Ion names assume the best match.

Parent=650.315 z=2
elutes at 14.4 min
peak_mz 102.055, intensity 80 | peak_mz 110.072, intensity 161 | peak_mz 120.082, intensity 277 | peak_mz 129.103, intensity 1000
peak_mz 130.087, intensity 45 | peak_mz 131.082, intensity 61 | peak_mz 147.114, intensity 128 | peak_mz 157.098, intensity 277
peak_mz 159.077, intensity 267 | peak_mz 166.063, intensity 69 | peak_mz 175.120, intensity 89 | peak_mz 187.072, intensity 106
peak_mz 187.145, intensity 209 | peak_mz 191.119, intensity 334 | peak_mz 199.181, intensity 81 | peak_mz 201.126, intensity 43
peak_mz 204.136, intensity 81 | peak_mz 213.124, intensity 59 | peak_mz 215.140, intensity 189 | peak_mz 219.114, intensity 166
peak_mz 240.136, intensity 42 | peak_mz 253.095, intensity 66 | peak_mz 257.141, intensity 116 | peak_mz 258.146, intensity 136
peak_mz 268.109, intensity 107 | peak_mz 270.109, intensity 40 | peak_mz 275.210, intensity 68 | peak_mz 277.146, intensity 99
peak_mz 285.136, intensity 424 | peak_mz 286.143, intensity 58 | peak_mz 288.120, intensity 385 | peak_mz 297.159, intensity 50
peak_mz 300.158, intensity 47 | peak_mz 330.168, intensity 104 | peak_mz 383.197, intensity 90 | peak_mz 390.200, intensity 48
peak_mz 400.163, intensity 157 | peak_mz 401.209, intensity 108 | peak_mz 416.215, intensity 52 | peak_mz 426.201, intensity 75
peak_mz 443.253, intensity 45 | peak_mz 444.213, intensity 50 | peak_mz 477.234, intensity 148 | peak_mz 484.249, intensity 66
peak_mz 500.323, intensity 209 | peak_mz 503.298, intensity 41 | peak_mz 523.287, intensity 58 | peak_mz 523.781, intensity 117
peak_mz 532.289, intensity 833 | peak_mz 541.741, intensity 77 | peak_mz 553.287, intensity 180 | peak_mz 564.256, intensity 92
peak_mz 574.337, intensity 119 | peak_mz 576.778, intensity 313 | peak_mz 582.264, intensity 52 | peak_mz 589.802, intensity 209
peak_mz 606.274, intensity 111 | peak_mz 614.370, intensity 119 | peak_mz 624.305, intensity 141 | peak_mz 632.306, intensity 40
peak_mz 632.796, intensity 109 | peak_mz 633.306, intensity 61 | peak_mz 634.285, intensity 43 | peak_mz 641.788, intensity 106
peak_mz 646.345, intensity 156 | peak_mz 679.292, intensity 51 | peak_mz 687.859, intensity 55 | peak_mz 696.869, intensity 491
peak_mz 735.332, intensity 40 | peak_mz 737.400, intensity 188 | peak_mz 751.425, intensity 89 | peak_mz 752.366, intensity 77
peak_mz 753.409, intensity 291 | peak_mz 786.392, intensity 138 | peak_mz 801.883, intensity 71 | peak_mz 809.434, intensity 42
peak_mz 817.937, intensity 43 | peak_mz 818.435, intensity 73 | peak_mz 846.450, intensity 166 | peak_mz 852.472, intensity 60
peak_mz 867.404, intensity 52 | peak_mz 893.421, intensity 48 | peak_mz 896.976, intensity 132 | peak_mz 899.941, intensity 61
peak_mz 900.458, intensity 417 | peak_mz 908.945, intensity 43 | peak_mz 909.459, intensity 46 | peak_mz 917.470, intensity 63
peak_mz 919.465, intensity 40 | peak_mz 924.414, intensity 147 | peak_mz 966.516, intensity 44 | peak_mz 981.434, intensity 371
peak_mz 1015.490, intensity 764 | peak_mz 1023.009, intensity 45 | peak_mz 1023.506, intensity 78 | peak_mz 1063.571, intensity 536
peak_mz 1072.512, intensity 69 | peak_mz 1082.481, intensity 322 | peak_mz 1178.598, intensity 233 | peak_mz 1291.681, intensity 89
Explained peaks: 175.120 [y1], 503.298 [y4], 574.337 [y5], 737.400 [y6], 900.458 [y7], 1015.490 [y8], 576.778 [y9^2+], 285.136 [b2], 400.163 [b3], 257.141 [a2], 110.072 [H immonium], 120.082 [F immonium]
Candidate: FHDYYATVQR, confident, 99%
PTMs: none; Formula: C60H82N16O17; Intensity explained: 20%; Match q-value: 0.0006; From protein: Regulatory protein DeoR (DEACI_0890, A0A8S0W215); Protein positions: 314-323; Residues the ladder does not order: T7-Q9
Further peaks fit a co-eluting peptide: GVTGEITIDPNTHNPQKK, 3+, precursor 650.34. Ions: 147.114 [y1], 157.098 [b2], 258.146 [b3], 275.210 [y2], 444.213 [b5], 500.323 [y4], 751.425 [y6], 852.472 [y7], 966.516 [y8], 1063.571 [y9], 1178.598 [y10], 1291.681 [y11]

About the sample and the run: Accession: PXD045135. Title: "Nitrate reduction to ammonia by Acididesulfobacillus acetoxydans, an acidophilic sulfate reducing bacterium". The material is from Acididesulfobacillus acetoxydans. Recorded for this sample: strain: DSM 29876; material: cells; medium: anoxic basal medium with glycerol and yeast extract; time: mid-exponential phase; treatment: nitrate as electron acceptor (20 mM nitrate). Protease: trypsin. The spectra come from Orbitrap Exploris 480, and fragmentation was by HCD.